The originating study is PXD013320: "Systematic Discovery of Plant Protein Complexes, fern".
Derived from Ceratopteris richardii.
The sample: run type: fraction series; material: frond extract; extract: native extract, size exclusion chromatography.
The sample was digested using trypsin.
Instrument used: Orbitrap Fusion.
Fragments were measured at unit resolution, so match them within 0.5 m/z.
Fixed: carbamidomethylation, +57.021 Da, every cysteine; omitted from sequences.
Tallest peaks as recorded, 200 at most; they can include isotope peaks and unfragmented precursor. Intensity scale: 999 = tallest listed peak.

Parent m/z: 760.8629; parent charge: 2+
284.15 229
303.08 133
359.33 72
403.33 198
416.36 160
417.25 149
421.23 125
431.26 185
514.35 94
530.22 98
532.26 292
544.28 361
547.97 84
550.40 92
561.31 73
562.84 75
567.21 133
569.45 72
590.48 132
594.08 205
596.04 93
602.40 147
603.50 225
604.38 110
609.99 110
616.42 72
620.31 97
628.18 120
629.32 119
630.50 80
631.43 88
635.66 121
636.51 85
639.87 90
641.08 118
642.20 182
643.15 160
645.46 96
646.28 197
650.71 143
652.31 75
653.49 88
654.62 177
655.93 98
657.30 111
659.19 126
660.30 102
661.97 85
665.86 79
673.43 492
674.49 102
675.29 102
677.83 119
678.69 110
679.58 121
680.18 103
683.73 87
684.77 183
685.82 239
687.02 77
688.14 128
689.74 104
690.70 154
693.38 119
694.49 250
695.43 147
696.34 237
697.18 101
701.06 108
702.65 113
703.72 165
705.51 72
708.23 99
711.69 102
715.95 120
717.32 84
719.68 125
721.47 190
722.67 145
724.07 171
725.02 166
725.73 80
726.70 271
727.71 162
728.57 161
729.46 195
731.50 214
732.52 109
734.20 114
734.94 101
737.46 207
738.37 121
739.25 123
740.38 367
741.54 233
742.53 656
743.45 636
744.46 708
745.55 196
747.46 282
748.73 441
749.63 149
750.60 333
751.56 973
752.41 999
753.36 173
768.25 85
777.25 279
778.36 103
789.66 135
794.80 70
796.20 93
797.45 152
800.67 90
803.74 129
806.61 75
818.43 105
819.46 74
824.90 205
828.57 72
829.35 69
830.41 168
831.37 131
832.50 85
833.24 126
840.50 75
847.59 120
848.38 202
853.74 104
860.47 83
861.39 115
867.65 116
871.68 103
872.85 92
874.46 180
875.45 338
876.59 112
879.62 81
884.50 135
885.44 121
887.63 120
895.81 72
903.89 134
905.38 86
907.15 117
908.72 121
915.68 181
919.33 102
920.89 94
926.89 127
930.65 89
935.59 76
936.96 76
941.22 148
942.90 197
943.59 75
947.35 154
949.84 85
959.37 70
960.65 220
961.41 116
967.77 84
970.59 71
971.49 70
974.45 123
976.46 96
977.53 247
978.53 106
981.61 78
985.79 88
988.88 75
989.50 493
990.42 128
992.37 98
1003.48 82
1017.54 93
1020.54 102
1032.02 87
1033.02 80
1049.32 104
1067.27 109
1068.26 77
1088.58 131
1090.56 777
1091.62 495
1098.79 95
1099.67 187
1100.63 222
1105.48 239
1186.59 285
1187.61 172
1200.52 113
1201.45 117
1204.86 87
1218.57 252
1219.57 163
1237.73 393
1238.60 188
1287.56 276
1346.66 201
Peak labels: 284.15 is b3 | 416.36 is y3 | 431.26 is b4 | 532.26 is b5 | 544.28 is y4 | 646.28 is b6 | 673.43 is y5 | 674.49 is y5 13C | 744.46 is y6 | 745.55 is y6 13C | 751.56 is prec-H2O^2 | 777.25 is b7 | 778.36 is b7 13C | 830.41 is b8-H2O | 848.38 is b8 | 875.45 is y7 | 876.59 is y7 13C | 959.37 is b9-H2O | 977.53 is b9 | 978.53 is b9 13C | 989.50 is y8 | 990.42 is y8 13C | 1090.56 is y9 | 1091.62 is y9 13C | 1105.48 is b10 | 1200.52 is b11-H2O | 1218.57 is b11 | 1237.73 is y10 | 1238.60 is y10 13C | 1346.66 is b12
Sequence: DPAFTNMAEQLQR, probability 99%
Elemental formula: C64H101N19O22S | Theoretical neutral mass: 1519.7089 Da | Intensity explained: 27% | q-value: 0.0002 | Precursor neutral mass: 1519.711 Da | Order not fixed by the main ion series: D1-A3